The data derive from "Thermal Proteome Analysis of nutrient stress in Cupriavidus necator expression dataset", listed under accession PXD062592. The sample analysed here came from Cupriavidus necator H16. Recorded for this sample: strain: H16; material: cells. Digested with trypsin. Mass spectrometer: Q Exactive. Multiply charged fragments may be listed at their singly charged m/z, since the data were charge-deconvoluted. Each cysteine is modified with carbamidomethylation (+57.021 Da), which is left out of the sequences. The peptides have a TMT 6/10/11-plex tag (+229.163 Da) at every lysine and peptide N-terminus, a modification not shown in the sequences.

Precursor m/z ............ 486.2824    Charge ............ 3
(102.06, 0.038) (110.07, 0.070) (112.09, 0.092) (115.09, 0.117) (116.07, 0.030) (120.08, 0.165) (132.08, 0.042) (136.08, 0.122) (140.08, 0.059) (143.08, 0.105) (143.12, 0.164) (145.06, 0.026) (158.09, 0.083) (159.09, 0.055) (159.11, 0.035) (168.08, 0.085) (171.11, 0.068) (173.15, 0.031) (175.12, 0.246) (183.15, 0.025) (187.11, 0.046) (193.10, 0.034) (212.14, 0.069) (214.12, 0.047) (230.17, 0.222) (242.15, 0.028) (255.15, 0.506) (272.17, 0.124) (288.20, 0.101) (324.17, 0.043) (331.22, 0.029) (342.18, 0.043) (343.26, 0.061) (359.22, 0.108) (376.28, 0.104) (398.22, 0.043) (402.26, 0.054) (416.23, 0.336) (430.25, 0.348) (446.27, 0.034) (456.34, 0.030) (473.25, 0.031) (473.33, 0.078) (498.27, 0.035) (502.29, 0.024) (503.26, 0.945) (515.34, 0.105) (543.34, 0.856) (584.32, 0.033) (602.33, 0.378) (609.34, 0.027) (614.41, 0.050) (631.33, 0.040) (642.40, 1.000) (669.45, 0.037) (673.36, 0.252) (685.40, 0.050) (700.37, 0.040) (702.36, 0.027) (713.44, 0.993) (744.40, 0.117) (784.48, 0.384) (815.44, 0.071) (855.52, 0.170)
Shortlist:
#1 EALVAAAVSGSPR | 99%
PTMs: only the fixed ones
Mass error: +0.4 ppm
Intensity explained: 84%
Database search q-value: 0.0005
Order not shown by the fragments: G10-S11
Identified fragments:
102.06	immonium E
112.09	immonium R-NH3
115.09	int AA-CO
143.08	int AA
143.12	int VA-CO
145.06	int SG
158.09	y1-NH3
159.11	int VS-CO
171.11	int VA
175.12	y1
187.11	int VS
214.12	int AAA
230.17	intact tag
242.15	int VAA
255.15	y2-NH3
272.17	y2
331.22	a1
342.18	y3-NH3
359.22	b1
398.22	y4-H2O
402.26	a2
416.23	y4
430.25	b2
503.26	y5
515.34	a3
543.34	b3
584.32	y6-H2O
602.33	y6
614.41	a4
642.40	b4
673.36	y7
713.44	b5
744.40	y8
784.48	b6
815.44	y9
855.52	b7